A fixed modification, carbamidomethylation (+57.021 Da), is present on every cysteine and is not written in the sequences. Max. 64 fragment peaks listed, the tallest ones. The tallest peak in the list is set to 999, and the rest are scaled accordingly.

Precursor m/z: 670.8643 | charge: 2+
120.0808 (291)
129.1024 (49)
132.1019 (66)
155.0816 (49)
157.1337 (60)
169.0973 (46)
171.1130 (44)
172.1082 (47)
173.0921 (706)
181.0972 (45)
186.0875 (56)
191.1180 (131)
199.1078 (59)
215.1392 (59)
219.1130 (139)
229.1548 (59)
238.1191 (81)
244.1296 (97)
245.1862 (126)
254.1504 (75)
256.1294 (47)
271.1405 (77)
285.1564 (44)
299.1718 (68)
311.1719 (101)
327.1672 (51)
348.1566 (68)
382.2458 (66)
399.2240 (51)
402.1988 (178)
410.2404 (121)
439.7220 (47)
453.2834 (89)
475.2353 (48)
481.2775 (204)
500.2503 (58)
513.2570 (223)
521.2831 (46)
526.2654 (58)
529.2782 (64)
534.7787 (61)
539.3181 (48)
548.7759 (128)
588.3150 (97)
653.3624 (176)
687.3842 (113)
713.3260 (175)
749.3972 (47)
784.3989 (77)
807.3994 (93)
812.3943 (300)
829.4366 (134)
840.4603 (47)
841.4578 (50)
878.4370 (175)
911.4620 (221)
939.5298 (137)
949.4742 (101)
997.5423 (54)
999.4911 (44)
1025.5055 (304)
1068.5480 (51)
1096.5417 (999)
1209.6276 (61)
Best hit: FAEVEHVVNAIL
Confidence: almost certain
Chemical formula: C62H97N15O18 | Matched intensity: 46% | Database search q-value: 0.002 | From protein: L-xylulose reductase (DCXR, Q7Z4W1) | Taxon: Homo sapiens | Peptide ends: one end was not made by the enzyme | Residues whose order the peaks leave open: F1-A2, V4-H6
Fragment annotation: 120.0808 -> F immonium | 132.1019 -> y1 | 186.0875 -> NA internal | 191.1180 -> a2 | 219.1130 -> b2 | 245.1862 -> y2 | 285.1564 -> VNA internal | 299.1718 -> NAI internal | 348.1566 -> b3 | 513.2570 -> b9++ | 548.7759 -> b10++ | 713.3260 -> b6 | 784.3989 -> a7 | 812.3943 -> b7 | 911.4620 -> b8 | 1025.5055 -> b9 | 1068.5480 -> a10 | 1096.5417 -> b10 | 1209.6276 -> b11

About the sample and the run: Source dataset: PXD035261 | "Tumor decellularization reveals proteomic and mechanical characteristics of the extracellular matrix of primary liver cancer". The sample originates from Homo sapiens. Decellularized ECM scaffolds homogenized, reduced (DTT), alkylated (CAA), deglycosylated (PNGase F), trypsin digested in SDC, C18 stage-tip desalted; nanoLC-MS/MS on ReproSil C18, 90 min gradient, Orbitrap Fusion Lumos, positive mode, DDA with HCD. The protein sample was treated with trypsin for digestion. Setup: Orbitrap Fusion Lumos, HCD.